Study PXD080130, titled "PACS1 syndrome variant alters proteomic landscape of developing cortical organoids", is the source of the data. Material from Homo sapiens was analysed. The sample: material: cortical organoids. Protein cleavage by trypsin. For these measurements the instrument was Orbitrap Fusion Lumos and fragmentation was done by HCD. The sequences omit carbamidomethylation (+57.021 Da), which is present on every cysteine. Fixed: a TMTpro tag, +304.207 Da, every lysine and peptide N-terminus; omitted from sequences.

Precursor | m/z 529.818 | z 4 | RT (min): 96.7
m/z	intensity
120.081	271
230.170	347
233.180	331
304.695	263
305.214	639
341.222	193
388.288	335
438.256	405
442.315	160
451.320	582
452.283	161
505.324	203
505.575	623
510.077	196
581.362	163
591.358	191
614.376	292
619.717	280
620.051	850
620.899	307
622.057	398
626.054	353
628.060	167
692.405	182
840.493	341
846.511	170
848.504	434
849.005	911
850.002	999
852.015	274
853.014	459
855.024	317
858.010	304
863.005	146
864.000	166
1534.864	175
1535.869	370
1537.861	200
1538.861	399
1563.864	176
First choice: FRTPS[Phospho]FLKK (95%); FRT[Phospho]PSFLKK (5%)
These differ only in where the modification sits.
PTMs: phosphorylation on S5
Chemical formula: C78[13C]21H162N17[15N]6O24P
Theoretical neutral mass: 2115.2427 Da
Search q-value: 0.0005
Neutral mass: 2115.243 Da
Order not shown by the fragments: T3-L7
Peak annotations for the first candidate:
305.214 cleaved tag
451.320 y1
438.256 b5-H3PO4(2+)
120.081 imm F
304.695 b2(2+)
505.324 precursor-H3PO4(4+)
591.358 b2-NH3
692.405 b3-NH3
452.283 b1
442.315 y2(2+)